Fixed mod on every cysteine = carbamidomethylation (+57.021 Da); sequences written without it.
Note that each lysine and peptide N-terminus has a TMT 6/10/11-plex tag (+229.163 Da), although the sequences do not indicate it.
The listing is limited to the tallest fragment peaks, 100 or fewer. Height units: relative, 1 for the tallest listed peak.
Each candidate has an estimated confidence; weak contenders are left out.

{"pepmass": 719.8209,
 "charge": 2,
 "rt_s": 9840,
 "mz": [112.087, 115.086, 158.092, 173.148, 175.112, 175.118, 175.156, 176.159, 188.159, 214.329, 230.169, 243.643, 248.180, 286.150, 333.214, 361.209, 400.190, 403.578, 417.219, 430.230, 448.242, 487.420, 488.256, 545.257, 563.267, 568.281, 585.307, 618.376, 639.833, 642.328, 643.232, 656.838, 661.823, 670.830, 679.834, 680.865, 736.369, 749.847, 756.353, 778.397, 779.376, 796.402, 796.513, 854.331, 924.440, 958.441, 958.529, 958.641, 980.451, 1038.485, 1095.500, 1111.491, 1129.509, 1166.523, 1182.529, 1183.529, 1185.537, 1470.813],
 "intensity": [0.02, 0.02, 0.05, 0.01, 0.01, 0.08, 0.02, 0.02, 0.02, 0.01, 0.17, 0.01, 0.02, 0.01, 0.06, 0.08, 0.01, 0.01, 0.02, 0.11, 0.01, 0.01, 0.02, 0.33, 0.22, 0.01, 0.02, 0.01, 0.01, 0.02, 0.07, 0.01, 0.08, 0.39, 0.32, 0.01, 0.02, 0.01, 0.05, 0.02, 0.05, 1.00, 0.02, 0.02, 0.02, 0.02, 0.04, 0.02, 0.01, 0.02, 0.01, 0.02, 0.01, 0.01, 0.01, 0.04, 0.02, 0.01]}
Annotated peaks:
  175.118 y1 +R
  417.219 y5
  488.256 y6 +A
  585.307 y7 +P
  642.328 y8 +G
  796.402 y10 +PG
  361.209 b1 +M
  643.232 b3 +S(ph)D
  854.331 b6 +PGG
  158.092 y1-17
  286.150 y3-17
  400.190 y5-17
  568.281 y7-17
  779.376 y10-17
  980.451 y12-98
  430.230 b2-98
  545.257 b3-98
  756.353 b6-98
  924.440 b8-98
  1038.485 b10-98
  1095.500 b11-98
  333.214 a1
  670.830 parent-98(2+)
  112.087 Imm-R-17
  230.169 intact tag
Proposed sequence: MS(ph)DPGGPAGGGAR - confident
Formula: C52[13C]4H93N17[15N]O22PS | Intensity explained: 70% | Cleavages seen: 7 of 12 | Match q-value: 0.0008 | Source protein: Uncharacterized protein (CHLRE_11g479550v5, A0A2K3D8K9) | Measured neutral mass: 1437.627 Da | Order taken from the database: S2-D3, P4-G5, G9-A12

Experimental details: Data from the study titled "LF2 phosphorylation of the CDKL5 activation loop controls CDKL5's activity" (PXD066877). The specimen is from Chlamydomonas reinhardtii. Sample details: method: TMT 6-plex, Q Exactive Plus. Proteolytic enzyme: trypsin. Note that fragmentation was by HCD.